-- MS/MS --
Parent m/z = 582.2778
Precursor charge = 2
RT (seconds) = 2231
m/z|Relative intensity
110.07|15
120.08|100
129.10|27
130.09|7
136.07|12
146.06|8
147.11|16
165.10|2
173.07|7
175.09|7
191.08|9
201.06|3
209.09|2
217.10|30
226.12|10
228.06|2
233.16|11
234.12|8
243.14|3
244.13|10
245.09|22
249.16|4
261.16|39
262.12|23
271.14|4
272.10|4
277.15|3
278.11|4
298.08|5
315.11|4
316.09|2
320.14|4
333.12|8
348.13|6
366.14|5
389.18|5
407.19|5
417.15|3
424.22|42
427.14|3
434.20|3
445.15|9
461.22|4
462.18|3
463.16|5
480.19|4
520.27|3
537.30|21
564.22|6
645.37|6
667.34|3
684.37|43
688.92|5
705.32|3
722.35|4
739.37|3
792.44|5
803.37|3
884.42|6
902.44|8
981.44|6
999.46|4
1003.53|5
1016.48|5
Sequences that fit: {"FNW[+31.9898]FLYNK": "90%"}
Mods: dioxidation on W3
Calculated monoisotopic mass: 1162.5447 Da
Precursor mass error: -3.2 ppm
Share of listed intensity explained: 67%
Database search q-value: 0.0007
From protein: 4Fe-4S ferredoxin, iron-sulfur binding domain protein (Fjoh_1635, A5FJF2)
Residues the ladder does not order: none
Marked peaks:
ion	m/z
y1	147.11
y2	261.16
y3	424.22
y4	537.30
y5	684.37
y6	902.44
y7	1016.48
b2	262.12
b3	480.19
y1-H2O	129.10
y1-NH3	130.09
y2-H2O	243.14
y2-NH3	244.13
y3-NH3	407.19
y4-NH3	520.27
y5-NH3	667.34
y7-NH3	999.46
b2-NH3	245.09
b3-H2O	462.18
b3-NH3	463.16
a2	234.12
internal LY-CO	249.16
internal LY	277.15
internal YN	278.11
internal NW[+31.9898]	333.12
internal W[+31.9898]F	366.14
F immonium	120.08
Y immonium	136.07

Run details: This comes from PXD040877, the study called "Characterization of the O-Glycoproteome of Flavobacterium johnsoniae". The sample originates from Flavobacterium johnsoniae UW101. Sample details: strain: UW101; extract: SDS-PAGE gel bands, trypsin digest. Enzyme used for proteolysis: trypsin. The peptides were measured on Orbitrap Fusion Lumos.